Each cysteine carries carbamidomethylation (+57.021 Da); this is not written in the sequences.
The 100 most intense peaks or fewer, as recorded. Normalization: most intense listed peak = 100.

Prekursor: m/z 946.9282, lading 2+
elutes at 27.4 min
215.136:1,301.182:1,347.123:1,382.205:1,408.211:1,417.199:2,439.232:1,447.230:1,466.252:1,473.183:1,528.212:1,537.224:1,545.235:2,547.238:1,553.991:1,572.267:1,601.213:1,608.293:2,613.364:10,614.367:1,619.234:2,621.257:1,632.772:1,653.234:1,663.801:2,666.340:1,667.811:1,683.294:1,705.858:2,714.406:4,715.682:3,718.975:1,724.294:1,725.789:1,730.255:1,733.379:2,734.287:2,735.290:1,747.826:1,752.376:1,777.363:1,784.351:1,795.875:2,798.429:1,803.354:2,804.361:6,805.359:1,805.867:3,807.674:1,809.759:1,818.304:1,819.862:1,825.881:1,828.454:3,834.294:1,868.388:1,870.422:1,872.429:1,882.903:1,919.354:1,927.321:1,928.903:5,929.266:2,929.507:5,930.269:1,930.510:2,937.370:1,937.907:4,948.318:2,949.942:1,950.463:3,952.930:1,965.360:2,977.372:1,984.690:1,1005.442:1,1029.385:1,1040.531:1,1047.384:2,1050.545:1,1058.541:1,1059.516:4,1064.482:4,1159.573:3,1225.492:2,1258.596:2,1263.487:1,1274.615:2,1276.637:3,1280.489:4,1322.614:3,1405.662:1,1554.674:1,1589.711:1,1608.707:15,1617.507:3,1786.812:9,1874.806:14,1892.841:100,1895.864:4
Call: TDSWEDTETNTPVLER
Posterior probability: 90%
Competing matches: none found
Modifications: none
Molecular formula: C79H121N21O33
Monoisotopic mass: 1891.8436 Da
Explained intensity: 45%
Cleavages seen: 6 of 15
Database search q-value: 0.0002
Protein: Involucrin repeat protein (PDIGIT_LOCUS8167, A0A9W4XNM9)
Residues: 2000-2015
Species: Periconia digitata
Residues whose order the peaks leave open: T1-E5, D6-T7, P12-R16
What each peak is: 613.364: y5, 614.367: y5 isotope, 619.234: b5, 714.406: y6, 828.454: y7, 929.507: y8, 930.510: y8 isotope, 1040.531: y9-H2O, 1047.384: b9-H2O, 1058.541: y9, 1274.615: y11, 1280.489: b11, 1892.841: precursor

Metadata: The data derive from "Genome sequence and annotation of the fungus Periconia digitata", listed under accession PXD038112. This sample is of Periconia digitata origin. Sample details: strain: Y3 (CNCM I-4278); material: mycelium. The digestion used trypsin. Measurements were performed with timsTOF Pro as the instrument.